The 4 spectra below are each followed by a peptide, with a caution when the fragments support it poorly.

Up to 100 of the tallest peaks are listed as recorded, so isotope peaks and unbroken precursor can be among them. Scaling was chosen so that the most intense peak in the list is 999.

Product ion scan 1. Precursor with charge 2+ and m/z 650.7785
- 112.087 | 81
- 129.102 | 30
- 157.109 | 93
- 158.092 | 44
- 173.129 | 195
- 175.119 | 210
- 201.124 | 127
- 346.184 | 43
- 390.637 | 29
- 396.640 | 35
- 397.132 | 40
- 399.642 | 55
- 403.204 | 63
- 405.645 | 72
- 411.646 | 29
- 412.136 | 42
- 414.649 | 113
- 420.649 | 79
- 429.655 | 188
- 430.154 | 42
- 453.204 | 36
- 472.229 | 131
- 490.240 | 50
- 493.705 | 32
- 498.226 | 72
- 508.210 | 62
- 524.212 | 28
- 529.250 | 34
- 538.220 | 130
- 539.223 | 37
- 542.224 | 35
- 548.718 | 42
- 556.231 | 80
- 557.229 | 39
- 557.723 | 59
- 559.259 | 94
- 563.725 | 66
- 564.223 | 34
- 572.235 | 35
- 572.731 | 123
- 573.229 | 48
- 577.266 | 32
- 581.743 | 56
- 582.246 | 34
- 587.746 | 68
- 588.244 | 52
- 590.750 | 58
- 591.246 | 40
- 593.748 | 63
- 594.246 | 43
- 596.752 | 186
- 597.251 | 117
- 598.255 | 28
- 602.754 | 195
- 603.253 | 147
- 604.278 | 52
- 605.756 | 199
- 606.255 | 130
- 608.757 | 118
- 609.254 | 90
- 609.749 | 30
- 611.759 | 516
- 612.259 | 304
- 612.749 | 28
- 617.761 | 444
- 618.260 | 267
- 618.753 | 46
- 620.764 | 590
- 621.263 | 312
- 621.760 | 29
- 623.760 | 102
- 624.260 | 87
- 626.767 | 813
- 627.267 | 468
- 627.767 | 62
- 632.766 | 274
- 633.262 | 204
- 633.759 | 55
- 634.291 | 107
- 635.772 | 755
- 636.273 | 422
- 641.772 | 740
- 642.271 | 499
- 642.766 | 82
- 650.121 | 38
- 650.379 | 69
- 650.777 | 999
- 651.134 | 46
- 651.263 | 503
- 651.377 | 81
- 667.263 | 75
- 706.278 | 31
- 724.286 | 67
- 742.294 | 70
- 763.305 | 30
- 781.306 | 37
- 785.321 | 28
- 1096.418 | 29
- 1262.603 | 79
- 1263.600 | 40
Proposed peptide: SLLEGEGSSGGGGR and a potassium ion in place of a proton (+37.956 Da), position not fixed by the fragments
P(correct): 90%
Not ruled out: n/a
Fragment annotation: 650.777 precursor++, 641.772 precursor-H2O++, 642.271 precursor-H2O++ isotope, 175.119 y1, 173.129 a2, 472.229 y6-H2O, 538.220 b5, 201.124 b2, 634.291 y8, 559.259 y7-H2O, 157.109 y1-H2O, 112.087 imm(R-NH3), 667.263 b6, 724.286 b7, 403.204 y5, 490.240 y6, 158.092 y1-NH3, 346.184 y4, 539.223 b5 isotope, 577.266 y7, 706.278 b7-H2O

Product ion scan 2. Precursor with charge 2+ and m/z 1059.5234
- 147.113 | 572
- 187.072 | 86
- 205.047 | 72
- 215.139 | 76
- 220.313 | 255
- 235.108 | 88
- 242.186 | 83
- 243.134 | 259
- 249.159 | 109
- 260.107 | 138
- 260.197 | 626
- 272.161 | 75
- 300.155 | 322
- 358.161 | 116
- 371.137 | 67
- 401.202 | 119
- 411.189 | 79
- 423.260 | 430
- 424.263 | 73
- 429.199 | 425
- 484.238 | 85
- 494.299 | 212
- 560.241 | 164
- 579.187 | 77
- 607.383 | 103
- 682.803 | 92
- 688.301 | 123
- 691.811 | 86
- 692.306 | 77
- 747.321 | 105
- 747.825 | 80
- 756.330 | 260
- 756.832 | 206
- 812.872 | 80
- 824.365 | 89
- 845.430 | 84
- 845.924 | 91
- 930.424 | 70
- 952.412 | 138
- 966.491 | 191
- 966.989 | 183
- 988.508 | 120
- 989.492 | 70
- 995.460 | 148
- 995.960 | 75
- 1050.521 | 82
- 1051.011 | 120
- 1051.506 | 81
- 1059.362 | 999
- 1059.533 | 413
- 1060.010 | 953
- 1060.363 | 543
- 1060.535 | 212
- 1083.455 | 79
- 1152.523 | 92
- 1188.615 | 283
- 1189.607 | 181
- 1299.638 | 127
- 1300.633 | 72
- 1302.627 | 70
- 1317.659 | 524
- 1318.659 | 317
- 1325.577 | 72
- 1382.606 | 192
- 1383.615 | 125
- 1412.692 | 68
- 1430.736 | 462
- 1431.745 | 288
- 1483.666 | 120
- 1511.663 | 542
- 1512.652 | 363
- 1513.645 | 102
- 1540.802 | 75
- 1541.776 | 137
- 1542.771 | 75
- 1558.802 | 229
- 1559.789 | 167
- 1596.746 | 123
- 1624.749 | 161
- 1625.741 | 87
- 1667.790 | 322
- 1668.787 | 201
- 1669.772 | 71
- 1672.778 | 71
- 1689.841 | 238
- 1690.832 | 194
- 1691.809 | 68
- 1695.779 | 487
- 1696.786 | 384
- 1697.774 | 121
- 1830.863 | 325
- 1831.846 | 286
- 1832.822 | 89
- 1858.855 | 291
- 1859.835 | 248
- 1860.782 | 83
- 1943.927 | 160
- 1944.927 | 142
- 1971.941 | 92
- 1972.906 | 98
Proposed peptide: no confident match

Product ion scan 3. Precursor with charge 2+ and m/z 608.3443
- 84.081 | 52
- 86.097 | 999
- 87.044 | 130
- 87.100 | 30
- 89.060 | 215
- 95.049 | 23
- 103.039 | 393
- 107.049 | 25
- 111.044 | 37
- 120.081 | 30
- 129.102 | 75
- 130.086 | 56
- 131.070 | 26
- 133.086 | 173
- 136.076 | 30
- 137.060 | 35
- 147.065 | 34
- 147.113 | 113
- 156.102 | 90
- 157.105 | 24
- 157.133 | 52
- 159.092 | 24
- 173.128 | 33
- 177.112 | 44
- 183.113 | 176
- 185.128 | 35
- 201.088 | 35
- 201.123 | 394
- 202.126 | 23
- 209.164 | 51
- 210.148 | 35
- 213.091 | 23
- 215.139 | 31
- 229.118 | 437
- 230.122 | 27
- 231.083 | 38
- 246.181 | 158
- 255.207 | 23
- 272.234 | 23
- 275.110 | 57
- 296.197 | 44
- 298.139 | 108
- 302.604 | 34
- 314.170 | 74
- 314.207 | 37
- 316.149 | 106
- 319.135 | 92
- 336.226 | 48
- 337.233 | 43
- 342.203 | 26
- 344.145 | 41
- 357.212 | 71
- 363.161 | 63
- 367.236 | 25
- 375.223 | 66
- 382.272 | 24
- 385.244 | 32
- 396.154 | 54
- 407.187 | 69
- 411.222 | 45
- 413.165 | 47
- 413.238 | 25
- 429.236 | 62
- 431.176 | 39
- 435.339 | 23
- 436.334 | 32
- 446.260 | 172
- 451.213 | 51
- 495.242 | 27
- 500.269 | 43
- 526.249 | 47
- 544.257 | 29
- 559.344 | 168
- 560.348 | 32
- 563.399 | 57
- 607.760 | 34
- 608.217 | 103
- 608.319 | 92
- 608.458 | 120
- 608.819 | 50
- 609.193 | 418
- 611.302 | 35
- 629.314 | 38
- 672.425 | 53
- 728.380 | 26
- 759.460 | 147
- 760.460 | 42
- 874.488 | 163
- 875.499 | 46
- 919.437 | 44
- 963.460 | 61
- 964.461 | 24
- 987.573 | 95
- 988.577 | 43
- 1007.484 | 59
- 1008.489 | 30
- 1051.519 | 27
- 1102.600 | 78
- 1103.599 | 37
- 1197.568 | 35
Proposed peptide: LDLDSIIAEVK
P(correct): 99%
Not ruled out: n/a
Share of listed intensity explained: 53%
Fragment annotation: 86.097 imm(L/I), 229.118 b2, 201.123 a2, 446.260 y4, 559.344 y5, 874.488 y8, 246.181 y2, 759.460 y7, 147.113 y1, 298.139 int LDS-H2O, 316.149 int LDS, 987.573 y9, 1102.600 y10, 129.102 y1-H2O, 314.170 int IAE, 357.212 y3-H2O, 375.223 y3, 429.236 y4-NH3, 130.086 y1-NH3, 672.425 y6, 84.081 imm(K-NH3), 157.133 int IA-CO, 526.249 b5-H2O, 875.499 y8 isotope, 988.577 y9 isotope, 760.460 y7 isotope, 344.145 int DLD, 431.176 int DLDS, 314.207 a3, 1103.599 y10 isotope, 201.088 int AE, 185.128 int IA, 560.348 y5 isotope, 385.244 int SIIA, 87.100 imm(L/I) isotope, 544.257 b5, 230.122 b2 isotope, 342.203 b3, 413.238 int IAEV, 202.126 a2 isotope

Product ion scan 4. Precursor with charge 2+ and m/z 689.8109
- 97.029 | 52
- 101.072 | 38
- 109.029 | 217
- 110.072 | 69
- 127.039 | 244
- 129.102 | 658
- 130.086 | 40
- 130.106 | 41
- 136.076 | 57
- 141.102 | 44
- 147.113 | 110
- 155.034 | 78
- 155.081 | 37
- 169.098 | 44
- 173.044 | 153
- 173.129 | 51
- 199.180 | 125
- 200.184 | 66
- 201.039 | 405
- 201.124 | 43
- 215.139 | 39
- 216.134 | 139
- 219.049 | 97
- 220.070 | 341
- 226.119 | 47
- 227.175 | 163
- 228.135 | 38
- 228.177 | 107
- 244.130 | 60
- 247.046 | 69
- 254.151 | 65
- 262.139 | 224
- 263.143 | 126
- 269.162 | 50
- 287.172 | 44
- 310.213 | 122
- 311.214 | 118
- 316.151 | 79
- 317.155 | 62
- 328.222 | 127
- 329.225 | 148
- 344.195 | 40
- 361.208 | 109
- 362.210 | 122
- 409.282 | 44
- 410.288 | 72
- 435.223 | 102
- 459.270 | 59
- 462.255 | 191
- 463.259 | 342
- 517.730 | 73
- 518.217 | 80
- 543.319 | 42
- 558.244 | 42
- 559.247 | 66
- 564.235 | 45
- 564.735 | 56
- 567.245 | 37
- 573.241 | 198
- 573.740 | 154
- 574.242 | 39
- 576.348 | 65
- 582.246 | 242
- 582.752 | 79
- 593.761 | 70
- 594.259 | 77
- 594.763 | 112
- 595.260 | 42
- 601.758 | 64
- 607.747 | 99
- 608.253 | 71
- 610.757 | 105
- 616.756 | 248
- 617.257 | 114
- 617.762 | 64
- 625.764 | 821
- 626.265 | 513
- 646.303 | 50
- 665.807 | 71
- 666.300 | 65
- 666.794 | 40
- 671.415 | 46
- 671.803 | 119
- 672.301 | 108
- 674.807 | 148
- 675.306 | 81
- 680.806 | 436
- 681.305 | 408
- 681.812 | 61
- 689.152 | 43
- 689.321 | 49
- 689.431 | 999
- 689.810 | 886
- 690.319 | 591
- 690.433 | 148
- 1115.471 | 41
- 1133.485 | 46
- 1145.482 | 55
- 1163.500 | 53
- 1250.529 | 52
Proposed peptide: SKAEAESLYQSK with a calcium ion in place of two protons (+37.947 Da) (unlocalised)
P(correct): 90%
Not ruled out: n/a
Fragment annotation: 689.810 precursor++, 129.102 y1-H2O, 680.806 precursor-H2O++, 681.305 precursor-H2O++ isotope, 616.756 b11++, 582.246 y10++, 573.241 b10++, 573.740 b10++ isotope, 216.134 b2, 362.210 y3, 617.257 b11++ isotope, 147.113 y1, 607.747 b11-H2O++, 582.752 y10++ isotope, 608.253 b11-H2O++ isotope, 617.762 b11++ 2nd isotope, 681.812 precursor-H2O++ 2nd isotope, 136.076 imm(Y), 564.735 b10-NH3++, 1145.482 b10, 1163.500 y10, 646.303 y11++, 269.162 b3-H2O, 564.235 b10-H2O++, 287.172 b3, 130.106 y1-H2O isotope, 130.086 y1-NH3, 344.195 y3-H2O, 574.242 b10++ 2nd isotope, 101.072 imm(Q)

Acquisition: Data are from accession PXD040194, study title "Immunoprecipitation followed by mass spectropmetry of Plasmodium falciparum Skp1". The specimen is from Plasmodium falciparum 3D7. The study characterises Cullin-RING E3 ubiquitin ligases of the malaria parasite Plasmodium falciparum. Saponin-isolated asexual parasites lysed in NP-40 buffer; GFP-Trap immunoprecipitation; SDS elution, short-stacked SDS-PAGE band, in-gel trypsin digestion; LC-MS/MS on Q Exactive HF with HCD fragmentation; Proteome Discoverer/Sequest HT results. Digestion of the proteins employed trypsin. Run on Q Exactive HF, fragmented with HCD.